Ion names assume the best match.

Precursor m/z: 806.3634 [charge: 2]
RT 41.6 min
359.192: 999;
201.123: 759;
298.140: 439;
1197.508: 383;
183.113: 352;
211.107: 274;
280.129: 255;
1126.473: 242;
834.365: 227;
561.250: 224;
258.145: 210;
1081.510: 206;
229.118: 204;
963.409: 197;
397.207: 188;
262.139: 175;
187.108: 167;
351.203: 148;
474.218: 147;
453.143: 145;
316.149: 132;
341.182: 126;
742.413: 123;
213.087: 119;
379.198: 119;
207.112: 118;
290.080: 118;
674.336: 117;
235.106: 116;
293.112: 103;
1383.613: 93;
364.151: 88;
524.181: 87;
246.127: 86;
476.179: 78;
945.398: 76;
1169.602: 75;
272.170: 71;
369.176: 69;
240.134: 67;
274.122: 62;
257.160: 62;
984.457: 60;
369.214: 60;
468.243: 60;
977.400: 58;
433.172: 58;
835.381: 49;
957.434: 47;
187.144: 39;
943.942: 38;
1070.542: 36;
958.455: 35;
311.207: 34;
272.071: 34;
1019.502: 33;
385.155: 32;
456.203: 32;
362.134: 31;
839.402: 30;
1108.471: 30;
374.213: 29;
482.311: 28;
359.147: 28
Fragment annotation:
y2 +DK	262.139
y3 +P	359.192
y4 +D	474.218
y5 +S	561.250
y6 +L	674.336
y7 +C(+57.02)	834.365
y8 +E	963.409
y9 +Y	1126.473
y10 +A	1197.508
y12 +SV	1383.613
b2 +EV	229.118
b3 +S	316.149
y3-H2O	341.182
y8-H2O	945.398
y9-H2O	1108.471
b2-H2O	211.107
b3-H2O	298.140
b4-H2O	397.207
b5-H2O	468.243
a2	201.123
int. VS	187.108
int. AY-CO	207.112
int. DP	213.087
int. AY	235.106
int. SVA-H2O	240.134
int. C(+57.02)L-CO	246.127
int. SVA	258.145
int. EC(+57.02)-H2O	272.071
int. C(+57.02)L	274.122
int. EC(+57.02)	290.080
int. YE	293.112
int. AYE	364.151
int. YEC(+57.02)	453.143
int. C(+57.02)LSD	476.179
int. AYEC(+57.02)	524.181
Interpretation: EVSVAYEC(+57.02)LSDPDK
Probability: 0.99
Mods: carbamidomethylation on C8
Chemical formula: C68H106N16O27S
Theoretical neutral mass: 1610.7134 Da
Matched intensity: 75%
Cleavages seen: 11 of 13
Measured neutral mass: 1610.712 Da

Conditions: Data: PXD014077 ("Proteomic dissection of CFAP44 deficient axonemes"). Taxonomy: Leishmania mexicana MHOM/GT/2001/U1103. Sample conditions: strain: MHOM/GT/2001/U1103 Cas9 T7; material: flagellar skeletons (axonemes) of promastigotes; genotype: parental (Cas9 T7); extract: detergent- and salt-insoluble flagellar skeleton fraction. enzyme=trypsin. Fragmentation was carried out by HCD, with Q Exactive as the instrument.